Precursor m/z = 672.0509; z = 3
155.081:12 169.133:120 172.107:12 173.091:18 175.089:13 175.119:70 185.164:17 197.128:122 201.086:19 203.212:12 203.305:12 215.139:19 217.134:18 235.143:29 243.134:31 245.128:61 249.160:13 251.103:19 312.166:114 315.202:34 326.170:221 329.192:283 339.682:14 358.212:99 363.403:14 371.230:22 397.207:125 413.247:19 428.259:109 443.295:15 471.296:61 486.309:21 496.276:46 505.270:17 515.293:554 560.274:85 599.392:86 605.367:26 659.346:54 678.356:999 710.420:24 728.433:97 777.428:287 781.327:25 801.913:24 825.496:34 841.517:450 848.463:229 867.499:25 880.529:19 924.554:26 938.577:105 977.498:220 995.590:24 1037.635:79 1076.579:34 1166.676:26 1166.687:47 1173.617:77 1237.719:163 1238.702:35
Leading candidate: LEKPFLLPVEAVYSVPGR
ID confidence: 99%
Mods: none; Elemental formula: C96H152N22O25; Theoretical neutral mass: 2013.1299 Da; Matched intensity: 88%; Source protein: Elongation factor Tu, mitochondrial (TUFM, P49411); Protein positions: 257-274; Specificity: one end was not made by the enzyme; Order not fixed by the main ion series: L1-E2, P4-L6, P16-G17
Fragment matches:
- 175.119: y1
- 329.192: y3
- 428.259: y4
- 515.293: y5
- 678.356: y6
- 339.682: y6 2+
- 777.428: y7
- 848.463: y8
- 977.498: y9
- 1076.579: y10
- 1173.617: y11
- 243.134: b2
- 371.230: b3
- 728.433: b6
- 841.517: b7
- 938.577: b8
- 1037.635: b9
- 1166.687: b10
- 1237.719: b11
- 312.166: y3-NH3
- 710.420: b6-H2O
- 215.139: a2
- 155.081: internal-PG
- 169.133: internal-PV-CO
- 173.091: internal-EA-CO
- 197.128: internal-PV
- 201.086: internal-EA
- 217.134: internal-PF-CO
- 245.128: internal-PF
- 251.103: internal-YS
- 326.170: internal-PVE
- 358.212: internal-PFL
- 397.207: internal-PVEA
- 471.296: internal-PFLL
- 486.309: internal-KPFL
- 496.276: internal-PVEAV

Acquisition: Source species: Homo sapiens. The sample: strain: HCT116; material: cells; treatment: doxorubicin and biotin; dose: doxorubicin 1 µM; biotin 50 µM; time: 24 h; medium: McCoy's 5A with dialyzed FBS; extract: streptavidin enrichment of biotinylated proteins. Peptides were produced with trypsin as the protease. Measured on Q Exactive. The software merged each recognised isotope cluster into one peak at charge 1.